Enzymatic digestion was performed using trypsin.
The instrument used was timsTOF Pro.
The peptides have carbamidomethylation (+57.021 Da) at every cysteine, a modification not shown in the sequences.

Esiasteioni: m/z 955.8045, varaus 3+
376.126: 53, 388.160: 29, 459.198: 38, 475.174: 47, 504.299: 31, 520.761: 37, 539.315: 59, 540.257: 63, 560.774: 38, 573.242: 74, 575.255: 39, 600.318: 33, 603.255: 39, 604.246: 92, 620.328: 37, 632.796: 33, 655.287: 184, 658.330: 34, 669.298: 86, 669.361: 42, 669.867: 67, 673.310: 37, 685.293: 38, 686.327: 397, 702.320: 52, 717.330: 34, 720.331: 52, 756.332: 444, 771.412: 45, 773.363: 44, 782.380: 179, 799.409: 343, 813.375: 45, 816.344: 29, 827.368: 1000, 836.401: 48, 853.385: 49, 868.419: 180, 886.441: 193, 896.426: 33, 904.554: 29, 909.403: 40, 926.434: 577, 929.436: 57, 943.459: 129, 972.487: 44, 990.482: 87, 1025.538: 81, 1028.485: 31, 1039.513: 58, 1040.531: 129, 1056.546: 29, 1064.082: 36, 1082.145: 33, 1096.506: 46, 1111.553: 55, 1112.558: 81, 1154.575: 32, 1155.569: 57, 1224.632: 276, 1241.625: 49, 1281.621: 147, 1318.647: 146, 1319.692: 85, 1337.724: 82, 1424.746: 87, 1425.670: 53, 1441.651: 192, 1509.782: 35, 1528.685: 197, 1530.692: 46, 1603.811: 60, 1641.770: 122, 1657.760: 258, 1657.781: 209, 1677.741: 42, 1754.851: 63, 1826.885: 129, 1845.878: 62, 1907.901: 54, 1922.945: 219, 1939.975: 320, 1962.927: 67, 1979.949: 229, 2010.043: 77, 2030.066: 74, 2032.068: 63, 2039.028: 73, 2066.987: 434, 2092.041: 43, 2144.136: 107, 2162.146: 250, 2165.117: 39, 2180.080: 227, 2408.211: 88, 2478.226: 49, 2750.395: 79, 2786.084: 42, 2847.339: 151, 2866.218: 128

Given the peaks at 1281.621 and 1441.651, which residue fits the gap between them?
That is a gap of 160.030, so it matches cysteine (C) with carbamidomethylation (residue mass 160.031).

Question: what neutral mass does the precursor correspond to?
2864.392 Da, obtained as 3 × (m/z − 1.00728).

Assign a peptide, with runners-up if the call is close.
NLCANLLSGPALLSCQNLVATDSFMR
Chance of being right: 99%
Lower-ranked matches: -

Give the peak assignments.
  376.126 internal-SCQ
  388.160 b3
  459.198 b4
  540.257 y4
  573.242 b5
  632.796 y11-17^2
  655.287 y5
  658.330 a6
  669.298 b6-17
  686.327 b6
  756.332 y6
  771.412 a7
  782.380 b7-17
  799.409 b7
  827.368 y7
  868.419 b8-18
  886.441 b8
  909.403 y8-17
  926.434 y8
  943.459 b9
  990.482 y18^2
  1039.513 y9
  1111.553 b11
  1224.632 b12
  1281.621 y11
  1319.692 b13-18
  1337.724 b13
  1424.746 b14
  1441.651 y12
  1528.685 y13
  1641.770 y14
  1754.851 y15
  1826.885 b17
  1922.945 y17
  1939.975 b18
  1962.927 y18-17
  1979.949 y18
  2039.028 b19
  2066.987 y19
  2092.041 b20-18
  2180.080 y20
  2478.226 y23

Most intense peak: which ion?
The peak at m/z 827.368 belongs to y7, i.e. the last 7 residues (ATDSFMR), charge 1+.

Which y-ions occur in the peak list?
y4, y5, y6, y7, y8, y9, y11, y12, y13, y14, y15, y17, y18, y19, y20 and y23.

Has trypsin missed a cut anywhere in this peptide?
Missed sites: 0.